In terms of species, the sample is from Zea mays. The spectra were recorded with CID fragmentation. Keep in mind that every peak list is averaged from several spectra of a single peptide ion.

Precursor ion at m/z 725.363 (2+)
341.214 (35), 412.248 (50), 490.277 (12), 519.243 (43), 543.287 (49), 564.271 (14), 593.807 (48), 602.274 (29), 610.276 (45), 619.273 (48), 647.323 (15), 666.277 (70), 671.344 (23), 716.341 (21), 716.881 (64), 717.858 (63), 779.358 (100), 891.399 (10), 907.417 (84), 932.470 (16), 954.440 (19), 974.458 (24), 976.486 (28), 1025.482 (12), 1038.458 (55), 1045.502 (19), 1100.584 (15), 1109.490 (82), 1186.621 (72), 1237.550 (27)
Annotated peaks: 519.243 is y4, 666.277 is y5, 779.358 is y6, 907.417 is y7, 1038.458 is y8, 1109.490 is y9, 1237.550 is y10, 619.273 is y10^2+, 341.214 is b3, 412.248 is b4, 543.287 is b5, 671.344 is b6, 602.274 is y5-CH4SO, 974.458 is y8-CH4SO, 1045.502 is y9-CH4SO, 610.276 is y10-H2O^2+, 716.341 is precursor-H2O^2+
Peptide: VLQAMQLM[Oxidation]TENR (prob. 99%)
PTMs: oxidation on M8
Molecular formula: C59H104N18O20S2
Calculated monoisotopic mass: 1448.7116 Da
Explained intensity: 68%
Cleavages seen: 7 of 11
Stretches of unproven order: V1-L2, T9-R12